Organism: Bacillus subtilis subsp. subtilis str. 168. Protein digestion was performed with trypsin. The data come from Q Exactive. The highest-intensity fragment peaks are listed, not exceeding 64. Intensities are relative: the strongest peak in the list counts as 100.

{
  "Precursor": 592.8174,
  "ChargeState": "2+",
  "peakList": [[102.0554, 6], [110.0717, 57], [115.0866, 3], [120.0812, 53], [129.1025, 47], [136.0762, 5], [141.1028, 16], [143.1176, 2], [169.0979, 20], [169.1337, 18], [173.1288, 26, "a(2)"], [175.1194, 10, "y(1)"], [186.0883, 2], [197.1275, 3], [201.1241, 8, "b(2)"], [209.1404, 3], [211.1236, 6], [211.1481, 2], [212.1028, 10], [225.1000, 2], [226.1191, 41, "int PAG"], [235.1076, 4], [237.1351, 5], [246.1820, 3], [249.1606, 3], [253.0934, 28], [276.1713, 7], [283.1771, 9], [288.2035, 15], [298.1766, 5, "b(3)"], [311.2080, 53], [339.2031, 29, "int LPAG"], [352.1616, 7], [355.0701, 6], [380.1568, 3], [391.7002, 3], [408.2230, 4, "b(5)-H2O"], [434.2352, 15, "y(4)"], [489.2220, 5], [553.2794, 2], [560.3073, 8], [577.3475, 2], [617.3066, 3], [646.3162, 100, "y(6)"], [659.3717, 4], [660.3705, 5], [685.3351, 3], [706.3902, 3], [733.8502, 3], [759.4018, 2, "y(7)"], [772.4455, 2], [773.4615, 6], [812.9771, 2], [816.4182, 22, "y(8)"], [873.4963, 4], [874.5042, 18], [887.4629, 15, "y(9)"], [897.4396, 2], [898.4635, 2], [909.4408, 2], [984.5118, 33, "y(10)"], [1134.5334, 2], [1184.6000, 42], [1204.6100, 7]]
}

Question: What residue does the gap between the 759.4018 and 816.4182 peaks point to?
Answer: Observed 57.0164, residue mass 57.0215, matched to glycine (G).

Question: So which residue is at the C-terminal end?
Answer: It is arginine (R).

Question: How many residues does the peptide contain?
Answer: It contains 12 residues.

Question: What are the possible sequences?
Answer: SLPAGIPDGTTR (99%)

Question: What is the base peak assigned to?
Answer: At m/z 646.3162: y(6), corresponding to the last 6 residues (PDGTTR), charge 1+.

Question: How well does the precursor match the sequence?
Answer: Since the calculated m/z is 592.8171, the error works out to +0.5 ppm.

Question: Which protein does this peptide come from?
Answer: Repressor Rok (rok, O34857), residues 94 to 105.

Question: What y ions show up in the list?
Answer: y1, y4, y6, y7, y8, y9 and y10.